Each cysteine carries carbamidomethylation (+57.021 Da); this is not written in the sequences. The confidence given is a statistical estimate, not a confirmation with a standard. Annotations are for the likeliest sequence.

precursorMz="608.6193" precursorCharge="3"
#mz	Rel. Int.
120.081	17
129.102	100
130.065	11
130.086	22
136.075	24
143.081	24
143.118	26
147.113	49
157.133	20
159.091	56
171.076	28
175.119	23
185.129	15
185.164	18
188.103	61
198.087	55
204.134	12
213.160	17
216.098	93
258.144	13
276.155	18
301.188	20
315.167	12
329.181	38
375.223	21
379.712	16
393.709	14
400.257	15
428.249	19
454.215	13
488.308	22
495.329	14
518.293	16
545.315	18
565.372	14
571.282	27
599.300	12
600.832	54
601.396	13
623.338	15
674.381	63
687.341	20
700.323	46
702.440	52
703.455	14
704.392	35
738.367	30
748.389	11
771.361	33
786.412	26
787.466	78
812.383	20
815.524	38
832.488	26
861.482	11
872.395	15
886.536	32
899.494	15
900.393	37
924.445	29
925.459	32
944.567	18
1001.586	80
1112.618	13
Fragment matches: 129.102: y1-H2O, 130.086: y1-NH3, 136.075: imm Y, 147.113: y1, 159.091: imm W, 454.215: y7-NH3^2+, 571.282: b5, 623.338: y5, 700.323: b6, 738.367: y6, 771.361: b7, 924.445: y7
ID: ERVADEAEWDYEALK
Confidence in the match: 99%
Alternative assignments: n/a
Elemental formula: C80H118N20O29
Calculated monoisotopic mass: 1822.8374 Da
Matched intensity: 24%
Protein match: Ribonuclease R (rnr, H9UB40)
Observed mass: 1822.836 Da
Order taken from the database: E1-D5, Y11-L14
Probably mixed in: GSALVLGVTNVGK, charge 2, m/z 607.86; its peaks: 204.134: y2, 216.098: b3, 329.181: b4, 428.249: b5, 518.293: y5, 674.381: y7, 787.466: y8, 886.536: y9

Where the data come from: organism=Fervidobacterium pennivorans DSM 9078. Recorded for this sample: strain: DSM 9078; genome: CP003260. Proteins were proteolysed with trypsin. Instrument of acquisition: Orbitrap Exploris 480.